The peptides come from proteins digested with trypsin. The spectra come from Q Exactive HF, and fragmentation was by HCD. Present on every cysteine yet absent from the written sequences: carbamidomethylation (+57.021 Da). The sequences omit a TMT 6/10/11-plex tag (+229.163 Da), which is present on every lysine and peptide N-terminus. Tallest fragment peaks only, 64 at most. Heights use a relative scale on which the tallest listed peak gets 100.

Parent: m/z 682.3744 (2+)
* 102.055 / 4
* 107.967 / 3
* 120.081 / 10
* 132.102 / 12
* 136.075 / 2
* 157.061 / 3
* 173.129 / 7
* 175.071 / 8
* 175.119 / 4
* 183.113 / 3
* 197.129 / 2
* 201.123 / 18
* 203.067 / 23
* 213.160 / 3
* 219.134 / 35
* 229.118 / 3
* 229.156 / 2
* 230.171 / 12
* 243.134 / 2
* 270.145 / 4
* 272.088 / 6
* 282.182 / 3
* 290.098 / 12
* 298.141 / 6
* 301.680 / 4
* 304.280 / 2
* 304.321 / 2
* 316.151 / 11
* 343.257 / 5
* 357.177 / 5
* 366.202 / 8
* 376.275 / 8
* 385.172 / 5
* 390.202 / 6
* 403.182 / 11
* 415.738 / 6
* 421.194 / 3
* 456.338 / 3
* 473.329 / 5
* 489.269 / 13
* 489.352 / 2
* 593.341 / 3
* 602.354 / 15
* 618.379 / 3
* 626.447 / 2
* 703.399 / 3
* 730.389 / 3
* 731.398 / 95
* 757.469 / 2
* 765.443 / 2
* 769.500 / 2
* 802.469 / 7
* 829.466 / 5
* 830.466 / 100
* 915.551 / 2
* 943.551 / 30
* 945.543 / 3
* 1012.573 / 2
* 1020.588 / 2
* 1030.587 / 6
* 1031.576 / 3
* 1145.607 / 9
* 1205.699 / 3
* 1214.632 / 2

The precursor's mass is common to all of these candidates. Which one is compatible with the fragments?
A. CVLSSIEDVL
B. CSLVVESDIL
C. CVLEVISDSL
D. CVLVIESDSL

Best fit: C

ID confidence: almost certain, 99%
Peak labels:
132.102 → y1
219.134 → y2
421.194 → y4
390.202 → b1
489.269 → b2
602.354 → b3
731.398 → b4
830.466 → b5
943.551 → b6
1030.587 → b7
1145.607 → b8
201.123 → y2-18
316.151 → y3-18
403.182 → y4-18
1012.573 → b7-18
1214.632 → b9-18
703.399 → a4
802.469 → a5
915.551 → a6
175.071 → internal SD-28
203.067 → internal SD
213.160 → internal VL
229.118 → internal EV
243.134 → internal LE
272.088 → internal SDS-18
290.098 → internal SDS
102.055 → immonium E
230.171 → tag ion